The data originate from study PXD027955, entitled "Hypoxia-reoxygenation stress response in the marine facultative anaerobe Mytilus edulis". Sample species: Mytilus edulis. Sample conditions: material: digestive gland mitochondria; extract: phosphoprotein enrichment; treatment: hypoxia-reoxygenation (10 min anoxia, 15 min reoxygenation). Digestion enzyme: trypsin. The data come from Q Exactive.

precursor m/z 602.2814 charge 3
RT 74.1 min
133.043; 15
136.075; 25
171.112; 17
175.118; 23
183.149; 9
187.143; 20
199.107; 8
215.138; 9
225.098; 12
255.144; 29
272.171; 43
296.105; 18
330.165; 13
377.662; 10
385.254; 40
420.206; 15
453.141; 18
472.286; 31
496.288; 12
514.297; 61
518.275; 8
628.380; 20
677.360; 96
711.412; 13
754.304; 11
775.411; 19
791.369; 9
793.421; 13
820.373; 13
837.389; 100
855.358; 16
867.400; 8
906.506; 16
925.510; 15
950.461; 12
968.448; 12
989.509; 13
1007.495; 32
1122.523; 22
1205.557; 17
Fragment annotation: y6 = 837.389 | y5 = 677.360 | y4 = 514.297 | y2 = 272.171 | y3 = 385.254 | y8 = 1007.495 | y2-17 = 255.144 | Y immonium = 136.075 | y1 = 175.118 | y9 = 1122.523 | int C(cam)YE = 453.141 | y10-64 = 1205.557 | a2 = 171.112 | b8 = 855.358 | C(cam) immonium = 133.043 | int SH = 225.098 | b9 = 968.448 | y4-18 = 496.288 | b8-64 = 791.369 | b2 = 199.107 | b5-18 = 518.275
ID: TPLSHM(ox)N(deam)GIC(cam)YEIPR
P(correct): 0.98
Modified residues: oxidation on M6, deamidation on N7 and carbamidomethylation on C10
Molecular formula: C77H121N21O25S2
Calculated monoisotopic mass: 1803.8284 Da
Mass error: -3.3 ppm
Matched intensity: 69%
Protein: Uncharacterized protein (MEDL_60557, A0A8S3USZ6)
Protein positions: 60-74
Taxon: Mytilus edulis
Measured neutral mass: 1803.822 Da
Order not shown by the fragments: T1-P2, L3-M6